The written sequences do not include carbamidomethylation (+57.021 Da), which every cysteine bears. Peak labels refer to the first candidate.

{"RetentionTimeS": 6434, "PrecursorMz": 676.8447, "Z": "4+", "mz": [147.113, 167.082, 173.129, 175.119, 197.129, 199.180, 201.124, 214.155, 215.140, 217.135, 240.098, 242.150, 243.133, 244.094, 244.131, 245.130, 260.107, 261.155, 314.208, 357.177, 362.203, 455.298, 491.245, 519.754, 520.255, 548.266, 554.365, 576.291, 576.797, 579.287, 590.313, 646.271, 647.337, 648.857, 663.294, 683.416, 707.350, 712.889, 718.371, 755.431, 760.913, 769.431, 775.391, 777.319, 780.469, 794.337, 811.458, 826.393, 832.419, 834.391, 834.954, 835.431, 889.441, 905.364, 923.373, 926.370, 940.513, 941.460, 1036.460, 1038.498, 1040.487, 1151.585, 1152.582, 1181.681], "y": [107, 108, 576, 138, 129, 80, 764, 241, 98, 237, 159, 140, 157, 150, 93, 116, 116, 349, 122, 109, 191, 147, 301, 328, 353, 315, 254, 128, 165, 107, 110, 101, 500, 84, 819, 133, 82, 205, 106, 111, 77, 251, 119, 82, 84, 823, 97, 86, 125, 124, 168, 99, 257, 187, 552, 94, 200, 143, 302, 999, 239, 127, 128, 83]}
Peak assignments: 794.337 y7; 663.294 y6; 923.373 y8; 261.155 y2; 548.266 y5; 1036.460 y9; 491.245 y4; 554.365 b5; 769.431 b13²⁺; 214.155 QL-CO internal; 217.135 LM-CO internal; 712.889 b12²⁺; 940.513 b8; 905.364 y8-H2O; 834.954 b14²⁺; 243.133 IE internal; 244.094 DQ internal; 455.298 b4; 242.150 QL internal; 683.416 b6; 245.130 LM internal; 357.177 VEQ internal; 147.113 y1; 646.271 y6-NH3; 215.140 IE-CO internal; 811.458 b7; 244.131 y2-NH3; 648.857 b11²⁺; 1181.681 b10; 760.913 b13-NH3²⁺
Best candidate: KLNVVEQEKIDQLMIEMDGTENK
Probability: 99%
Modified residues: none; Molecular formula: C114H194N30O41S2; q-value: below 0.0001; Measured neutral mass: 2703.350 Da
Likely interfering peptide: TVLPFSQEFQR (2+), giving 175.119 y1; 201.124 b2; 314.208 b3; 579.287 y4; 707.350 y5; 1038.498 y8; 1151.585 y9

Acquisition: The sample comes from Rattus norvegicus. Recorded for this sample: strain: Sprague-Dawley; material: liver; treatment: none (standard diet alone); dose: 0 mg/kg body weight; medium: standard diet; time: 12 weeks. Proteins were subjected to digestion with trypsin. Acquisition details: instrument Q Exactive, fragmentation HCD.